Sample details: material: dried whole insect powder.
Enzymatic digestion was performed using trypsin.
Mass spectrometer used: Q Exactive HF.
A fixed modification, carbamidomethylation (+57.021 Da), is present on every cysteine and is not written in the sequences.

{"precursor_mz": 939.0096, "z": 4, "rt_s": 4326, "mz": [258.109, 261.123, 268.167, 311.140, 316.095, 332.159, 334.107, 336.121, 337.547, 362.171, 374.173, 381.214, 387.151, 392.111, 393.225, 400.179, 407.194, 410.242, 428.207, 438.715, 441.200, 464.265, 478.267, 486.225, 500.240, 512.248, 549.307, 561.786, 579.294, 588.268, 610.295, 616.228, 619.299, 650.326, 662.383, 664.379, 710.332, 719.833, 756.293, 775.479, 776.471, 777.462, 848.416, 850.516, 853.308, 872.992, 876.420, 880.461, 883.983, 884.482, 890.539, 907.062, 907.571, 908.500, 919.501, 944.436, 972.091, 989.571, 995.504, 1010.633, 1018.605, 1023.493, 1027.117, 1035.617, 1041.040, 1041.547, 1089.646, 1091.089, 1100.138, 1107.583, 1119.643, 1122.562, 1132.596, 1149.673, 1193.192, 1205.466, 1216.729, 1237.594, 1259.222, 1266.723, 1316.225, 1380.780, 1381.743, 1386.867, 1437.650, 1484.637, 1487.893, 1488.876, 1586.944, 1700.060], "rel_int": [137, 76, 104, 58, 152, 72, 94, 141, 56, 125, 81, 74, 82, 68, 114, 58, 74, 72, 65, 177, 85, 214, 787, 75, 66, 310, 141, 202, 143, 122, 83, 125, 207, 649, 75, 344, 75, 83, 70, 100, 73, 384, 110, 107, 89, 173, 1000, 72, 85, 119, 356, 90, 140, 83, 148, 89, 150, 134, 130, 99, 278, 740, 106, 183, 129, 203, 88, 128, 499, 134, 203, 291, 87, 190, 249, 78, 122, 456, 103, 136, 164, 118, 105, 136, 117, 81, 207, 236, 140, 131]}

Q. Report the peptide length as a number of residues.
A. The peptide has 35 residues.

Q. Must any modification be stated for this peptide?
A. Negative.

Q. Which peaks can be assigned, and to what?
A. y3 381.214, y4 478.267, y5 549.307, y6 662.383, y7 775.479, y9 989.571, y11 1216.729, y14 1487.893, y15 1586.944, y16 1700.060, y16++ 850.516, y17++ 907.062, y19++ 1035.617, y20++ 1100.138, y21++ 1149.673, y22++ 1193.192, y24++ 1316.225, b4 393.225, b5 464.265, b6 579.294, b7 650.326, b9 876.420, b9++ 438.715, b10 1023.493, b10++ 512.248, b11 1122.562, b11++ 561.786, b12 1237.594, b12++ 619.299, y19-NH3++ 1027.117, b12-H2O++ 610.295, b14-H2O 1437.650, a10 995.504, internal-EQ 258.109, internal-PY 261.123, internal-DMS-H2O 316.095, internal-APY 332.159, internal-DMS 334.107, internal-FVD 362.171, internal-PEF 374.173, internal-EQE 387.151, internal-EQEI 500.240, internal-PEFVD 588.268, y17++ M+1 907.571

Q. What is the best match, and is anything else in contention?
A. AAIHADAPEFVDMSVEQEILVTGIKVVDLLAPYAK (0.99)